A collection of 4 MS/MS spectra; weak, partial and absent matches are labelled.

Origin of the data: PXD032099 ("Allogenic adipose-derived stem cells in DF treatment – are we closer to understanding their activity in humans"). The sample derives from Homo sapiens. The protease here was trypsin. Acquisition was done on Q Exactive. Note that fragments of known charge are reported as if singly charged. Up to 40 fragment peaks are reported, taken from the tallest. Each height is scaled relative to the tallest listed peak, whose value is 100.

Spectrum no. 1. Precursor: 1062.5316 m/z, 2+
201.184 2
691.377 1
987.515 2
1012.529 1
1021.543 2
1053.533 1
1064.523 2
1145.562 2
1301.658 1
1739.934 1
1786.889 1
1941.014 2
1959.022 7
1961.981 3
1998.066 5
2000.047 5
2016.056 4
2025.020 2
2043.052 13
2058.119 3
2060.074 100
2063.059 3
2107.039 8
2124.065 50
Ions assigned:
- 691.38: y(7)
- 1145.56: y(12)
- 1301.66: y(13) +R
- 1739.93: b(13)-CH4SO
- 1786.89: b(13)-NH3
- 1941.01: b(16)-CH4SO
- 1053.53: precursor-H2O^2+
- 2124.07: precursor
Peptide: [+304.2054]-M[+15.9949]ELERPGGNEITRGGST
Reliability: toss-up, 60%
Runners-up: none of these - toss-up, 40%

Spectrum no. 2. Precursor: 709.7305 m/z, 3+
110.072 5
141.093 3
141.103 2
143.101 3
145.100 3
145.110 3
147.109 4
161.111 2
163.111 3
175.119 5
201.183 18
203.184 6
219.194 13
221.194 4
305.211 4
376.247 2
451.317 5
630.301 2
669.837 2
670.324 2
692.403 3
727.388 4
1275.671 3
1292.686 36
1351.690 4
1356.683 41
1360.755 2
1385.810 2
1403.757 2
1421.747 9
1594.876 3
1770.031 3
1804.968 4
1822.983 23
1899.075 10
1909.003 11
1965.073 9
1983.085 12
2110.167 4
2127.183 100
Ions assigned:
- 451.32: y(1) +K[+304.2054]
- 1385.81: y(8)
- 1770.03: y(11) +LRD
- 1899.08: y(12) +E
- 2127.18: precursor
- 305.21: cleaved tag
Peptide: LDELRDEGK[+304.2054]ASSAK[+304.2054]
Reliability: likely, 75%
Runners-up: none of these - long shot, 25%

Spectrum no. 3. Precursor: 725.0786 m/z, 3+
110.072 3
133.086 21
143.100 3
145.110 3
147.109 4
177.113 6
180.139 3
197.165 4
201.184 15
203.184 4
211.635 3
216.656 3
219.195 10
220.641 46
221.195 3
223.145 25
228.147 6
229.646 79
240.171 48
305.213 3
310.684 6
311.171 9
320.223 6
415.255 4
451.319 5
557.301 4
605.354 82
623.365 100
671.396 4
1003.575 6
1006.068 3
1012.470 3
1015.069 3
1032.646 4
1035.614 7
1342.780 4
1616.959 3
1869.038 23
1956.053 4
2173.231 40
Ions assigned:
- 451.32: y(1) +K[+304.2054]
- 1616.96: y(8)
- 557.30: b(2) +[+304.2054]-HD
- 1012.47: b(6)-H2O
- 2173.23: precursor
- 110.07: H immonium
- 305.21: cleaved tag
Peptide: [+304.2054]-HDNEETFLK[+304.2054]K[+304.2054]
Reliability: long shot, 30%
Runners-up: none of these - likely, 70%

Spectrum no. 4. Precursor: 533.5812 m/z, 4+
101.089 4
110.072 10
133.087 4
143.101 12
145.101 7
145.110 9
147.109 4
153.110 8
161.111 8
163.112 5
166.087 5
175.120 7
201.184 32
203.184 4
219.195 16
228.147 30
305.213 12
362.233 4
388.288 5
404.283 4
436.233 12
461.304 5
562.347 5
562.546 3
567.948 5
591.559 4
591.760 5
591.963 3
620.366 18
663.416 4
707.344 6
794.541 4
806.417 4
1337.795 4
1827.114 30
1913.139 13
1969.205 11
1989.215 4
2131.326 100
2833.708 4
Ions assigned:
- 175.12: y(1) +R
- 436.23: y(4) +GFG
- 707.34: y(7) +GVN[+0.9840]
- 806.42: y(8) +V
- 1337.80: y(10) +VK[+304.2054]
- 362.23: b(1) +[+304.2054]-G
- 794.54: b(2) +K[+304.2054]
- 2131.33: precursor
- 305.21: cleaved tag
Peptide: [+304.2054]-GK[+304.2054]VK[+304.2054]VGVN[+0.9840]GFGR
Reliability: very likely, 90%